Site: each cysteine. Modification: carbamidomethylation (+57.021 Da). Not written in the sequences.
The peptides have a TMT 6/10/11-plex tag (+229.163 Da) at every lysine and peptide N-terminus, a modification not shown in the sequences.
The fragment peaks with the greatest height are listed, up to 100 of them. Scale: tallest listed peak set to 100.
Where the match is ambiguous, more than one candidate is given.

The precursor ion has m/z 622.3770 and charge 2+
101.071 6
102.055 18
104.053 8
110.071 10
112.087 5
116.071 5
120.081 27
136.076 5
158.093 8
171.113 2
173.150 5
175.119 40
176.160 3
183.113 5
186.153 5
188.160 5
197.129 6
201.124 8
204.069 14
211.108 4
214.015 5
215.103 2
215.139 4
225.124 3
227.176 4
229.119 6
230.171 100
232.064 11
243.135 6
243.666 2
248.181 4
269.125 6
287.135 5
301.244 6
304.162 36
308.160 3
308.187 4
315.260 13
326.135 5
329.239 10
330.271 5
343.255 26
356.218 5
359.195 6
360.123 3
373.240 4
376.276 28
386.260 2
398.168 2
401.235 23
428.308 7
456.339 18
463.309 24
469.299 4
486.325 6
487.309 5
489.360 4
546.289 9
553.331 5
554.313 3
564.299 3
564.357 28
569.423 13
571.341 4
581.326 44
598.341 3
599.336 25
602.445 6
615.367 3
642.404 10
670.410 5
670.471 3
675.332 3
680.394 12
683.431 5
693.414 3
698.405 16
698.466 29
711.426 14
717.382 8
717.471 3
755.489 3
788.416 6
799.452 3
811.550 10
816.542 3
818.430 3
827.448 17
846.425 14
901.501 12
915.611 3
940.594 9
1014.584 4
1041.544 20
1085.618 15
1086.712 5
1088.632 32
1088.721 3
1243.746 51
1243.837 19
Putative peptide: LLLELEER - 99%
PTMs: only the fixed ones
Formula: C53[13C]4H99N12[15N]O17
Calculated monoisotopic mass: 1242.7386 Da
Precursor error: +0.6 ppm
Explained intensity: 39%
Bonds covered: 7 of 7
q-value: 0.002
Source protein: Zinc finger protein 219 (ZNF219, Q9P2Y4)
Organism: Homo sapiens
Annotated peaks: y1 175.119 | y2 304.162 | y4 546.289 | y5 675.332 | y6 788.416 | y7 901.501 | b1 343.255 | b2 456.339 | b3 569.423 | b4 698.466 | b5 811.550 | b6 940.594 | y1-NH3 158.093 | y2-NH3 287.135 | a1 315.260 | a4 670.471 | p 1243.746 | internal LLE 356.218 | internal LLEL 469.299 | imm. E 102.055 | imm. R-NH3 112.087 | intact tag 230.171

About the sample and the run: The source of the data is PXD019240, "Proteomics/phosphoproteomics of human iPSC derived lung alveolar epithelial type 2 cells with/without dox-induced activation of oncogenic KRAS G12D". Species sampled: Homo sapiens. Recorded for this sample: strain: iPSC line with NKX2-1 GFP and SFTPC tdTomato reporters; material: iPSC-derived alveolar epithelial type 2 cells; genotype: doxycycline-inducible KRAS G12D in AAVS1; extract: whole proteome; tmt mix: doxycycline vs vehicle. Protein digestion was performed with trypsin. Spectra were acquired on Q Exactive HF-X. Charge deconvolution was applied to those fragments whose charge was readable.